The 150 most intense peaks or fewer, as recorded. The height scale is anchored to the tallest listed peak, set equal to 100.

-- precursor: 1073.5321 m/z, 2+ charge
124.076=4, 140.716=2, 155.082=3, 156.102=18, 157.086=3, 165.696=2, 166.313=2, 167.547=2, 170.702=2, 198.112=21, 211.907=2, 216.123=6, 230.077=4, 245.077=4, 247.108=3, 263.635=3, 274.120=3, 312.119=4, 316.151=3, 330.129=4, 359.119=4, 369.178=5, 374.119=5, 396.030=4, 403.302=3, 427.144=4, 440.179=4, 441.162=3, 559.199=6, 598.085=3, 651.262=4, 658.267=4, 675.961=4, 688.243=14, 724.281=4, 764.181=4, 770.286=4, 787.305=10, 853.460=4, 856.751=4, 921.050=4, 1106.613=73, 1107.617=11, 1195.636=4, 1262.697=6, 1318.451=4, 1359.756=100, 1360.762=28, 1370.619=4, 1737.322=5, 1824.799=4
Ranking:
- VNDEEAEPGVPGVDIYTLTK (prob. 90%)
Modifications: none
Formula: C94H148N22O35
Intensity explained: 64%
Bonds covered: 5 of 19
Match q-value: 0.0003
Observed mass: 2145.050 Da
Residues whose order the peaks leave open: V1-A6, G9-V10, P11-V13, D14-K20
Annotation: [(853.460, "y(7)"), (1106.613, "y(10)"), (1262.697, "y(12)"), (1359.756, "y(13)"), (658.267, "b(6)"), (787.305, "b(7)"), (312.119, "b(3)-NH3"), (440.179, "b(4)-H2O"), (441.162, "b(4)-NH3"), (770.286, "b(7)-NH3"), (155.082, "int(PG)"), (230.077, "int(ND)"), (245.077, "int(DE)"), (330.129, "int(EEA)"), (359.119, "int(NDE)"), (369.178, "int(PGVD)"), (374.119, "int(DEE)"), (1107.617, "y(10) M+1"), (1360.762, "y(13) M+1")]

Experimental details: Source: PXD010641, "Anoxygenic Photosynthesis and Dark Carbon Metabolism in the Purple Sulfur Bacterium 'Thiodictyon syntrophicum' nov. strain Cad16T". The sample originates from Candidatus Thiodictyon syntrophicum str. Cad16. enzyme=trypsin. Instrument: Q Exactive (fragmentation by HCD).